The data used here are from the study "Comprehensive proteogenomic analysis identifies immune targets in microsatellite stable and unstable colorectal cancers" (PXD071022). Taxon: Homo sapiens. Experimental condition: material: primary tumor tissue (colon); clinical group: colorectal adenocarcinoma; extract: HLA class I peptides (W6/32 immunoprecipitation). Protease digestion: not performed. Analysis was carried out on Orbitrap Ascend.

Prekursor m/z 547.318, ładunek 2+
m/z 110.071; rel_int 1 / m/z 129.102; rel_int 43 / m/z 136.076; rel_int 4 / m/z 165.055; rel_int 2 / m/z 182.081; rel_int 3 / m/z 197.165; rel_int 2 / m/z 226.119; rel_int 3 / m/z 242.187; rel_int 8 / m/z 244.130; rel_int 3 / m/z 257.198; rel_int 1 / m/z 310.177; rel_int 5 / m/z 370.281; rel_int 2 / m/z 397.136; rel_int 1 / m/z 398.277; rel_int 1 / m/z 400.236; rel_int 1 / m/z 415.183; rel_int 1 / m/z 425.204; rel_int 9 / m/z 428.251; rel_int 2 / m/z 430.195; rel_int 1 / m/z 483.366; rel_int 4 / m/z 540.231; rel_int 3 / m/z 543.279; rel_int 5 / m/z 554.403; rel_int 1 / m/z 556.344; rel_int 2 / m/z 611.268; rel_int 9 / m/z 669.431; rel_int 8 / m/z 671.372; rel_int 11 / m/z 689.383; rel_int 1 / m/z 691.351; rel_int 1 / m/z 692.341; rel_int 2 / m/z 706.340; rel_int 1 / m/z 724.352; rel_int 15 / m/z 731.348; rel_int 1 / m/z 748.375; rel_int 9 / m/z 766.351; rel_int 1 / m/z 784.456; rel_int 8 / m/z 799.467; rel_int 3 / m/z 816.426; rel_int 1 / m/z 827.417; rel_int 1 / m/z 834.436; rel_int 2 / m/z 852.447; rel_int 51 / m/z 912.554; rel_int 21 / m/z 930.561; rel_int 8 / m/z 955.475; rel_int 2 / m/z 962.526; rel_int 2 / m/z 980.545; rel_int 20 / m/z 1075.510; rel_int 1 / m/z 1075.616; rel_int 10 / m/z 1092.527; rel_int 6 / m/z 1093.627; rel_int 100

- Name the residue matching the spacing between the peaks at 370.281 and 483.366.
  The two peaks differ by 113.085; this matches leucine or isoleucine (L/I), residue mass 113.084.

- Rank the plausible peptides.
  IKKIADDKY
Probability: 0.99

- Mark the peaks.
  136.08 = immonium Y; 182.08 = y1; 242.19 = b2; 244.13 = DK internal; 257.20 = KK internal; 310.18 = y2; 370.28 = b3; 415.18 = IADD internal; 425.20 = y3; 428.25 = KIAD internal; 430.20 = ADDK internal; 483.37 = b4; 540.23 = y4; 554.40 = b5; 611.27 = y5; 669.43 = b6; 706.34 = y6-H2O; 724.35 = y6; 784.46 = b7; 834.44 = y7-H2O; 852.45 = y7; 912.55 = b8; 962.53 = y8-H2O; 980.55 = y8; 1093.63 = precursor

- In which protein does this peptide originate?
  Endoplasmin (HSP90B1, P14625), residues 472 to 480.

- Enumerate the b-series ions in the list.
  b2, b3, b4, b5, b6, b7 and b8.

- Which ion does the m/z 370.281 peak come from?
  The ion b3 gives the peak at m/z 370.281; it corresponds to the first 3 residues (IKK), charge 1+.

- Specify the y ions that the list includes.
  y1, y2, y3, y4, y5, y6, y7 and y8.